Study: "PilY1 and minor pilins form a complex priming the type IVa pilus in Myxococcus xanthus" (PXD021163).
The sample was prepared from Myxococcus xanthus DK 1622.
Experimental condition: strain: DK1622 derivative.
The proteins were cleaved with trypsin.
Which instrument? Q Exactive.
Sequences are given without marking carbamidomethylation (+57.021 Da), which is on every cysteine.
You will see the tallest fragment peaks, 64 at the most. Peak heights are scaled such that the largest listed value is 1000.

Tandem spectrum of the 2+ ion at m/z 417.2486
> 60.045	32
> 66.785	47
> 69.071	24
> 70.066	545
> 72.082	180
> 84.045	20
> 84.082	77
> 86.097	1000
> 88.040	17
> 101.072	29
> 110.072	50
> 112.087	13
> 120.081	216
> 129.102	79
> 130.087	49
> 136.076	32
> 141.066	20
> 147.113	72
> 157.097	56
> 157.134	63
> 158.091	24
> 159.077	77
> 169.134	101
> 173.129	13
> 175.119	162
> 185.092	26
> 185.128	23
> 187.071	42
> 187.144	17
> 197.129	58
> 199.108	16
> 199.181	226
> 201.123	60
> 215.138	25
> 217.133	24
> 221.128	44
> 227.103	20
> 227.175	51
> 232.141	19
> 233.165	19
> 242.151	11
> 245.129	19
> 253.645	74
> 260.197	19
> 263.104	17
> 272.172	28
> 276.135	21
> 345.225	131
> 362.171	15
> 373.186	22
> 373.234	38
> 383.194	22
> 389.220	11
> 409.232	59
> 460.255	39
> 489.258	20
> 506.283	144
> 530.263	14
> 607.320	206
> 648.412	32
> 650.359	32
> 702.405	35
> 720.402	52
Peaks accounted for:
- 175.12: y1
- 345.23: y3
- 460.26: y4
- 607.32: y5
- 720.40: y6
- 227.18: b2
- 158.09: y1-NH3
- 199.18: a2
- 263.10: internal-FD
- 362.17: internal-FDV
- 72.08: imm. V
- 86.10: imm. L/I
- 88.04: imm. D
- 112.09: imm. R-NH3
- 120.08: imm. F
Leading candidate: ILFDVAR
Probability correct: 80%
Competing matches: LLFDVAR, probability 15%